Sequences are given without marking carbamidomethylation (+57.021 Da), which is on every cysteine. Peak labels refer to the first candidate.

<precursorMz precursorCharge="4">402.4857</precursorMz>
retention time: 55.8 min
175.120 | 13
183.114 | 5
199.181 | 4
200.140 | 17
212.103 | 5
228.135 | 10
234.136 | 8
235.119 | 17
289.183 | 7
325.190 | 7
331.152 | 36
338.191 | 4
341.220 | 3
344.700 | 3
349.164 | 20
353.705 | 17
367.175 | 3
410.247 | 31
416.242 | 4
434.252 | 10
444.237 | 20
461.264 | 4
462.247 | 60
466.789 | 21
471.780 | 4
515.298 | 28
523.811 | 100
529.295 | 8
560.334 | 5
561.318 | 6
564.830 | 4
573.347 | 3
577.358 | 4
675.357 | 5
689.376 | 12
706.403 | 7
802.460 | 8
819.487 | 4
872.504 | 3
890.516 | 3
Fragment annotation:
175.120  y1
577.358  y4
289.183  y4++
706.403  y5
353.705  y5++
819.487  y6
410.247  y6++
466.789  y7++
523.811  y8++
573.347  y9++
235.119  b2
349.164  b3
462.247  b4
561.318  b5
675.357  b6
461.264  y3-NH3
560.334  y4-NH3
689.376  y5-NH3
344.700  y5-H2O++
802.460  y6-NH3
515.298  y8-NH3++
564.830  y9-NH3++
331.152  b3-H2O
444.237  b4-H2O
434.252  a4
200.140  int NL-CO
212.103  int PN
228.135  int NL
325.190  int PNL
341.220  int NLI
Interpretation: HPNLVNLIEVFRR, about even; else HPNLVNLLEVFRR, about even
The sequence fits with Ile and with Leu.
Neutral mass: 1605.914 Da

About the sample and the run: The sample was sourced from Homo sapiens. The digest was prepared with trypsin. Fragmentation by HCD.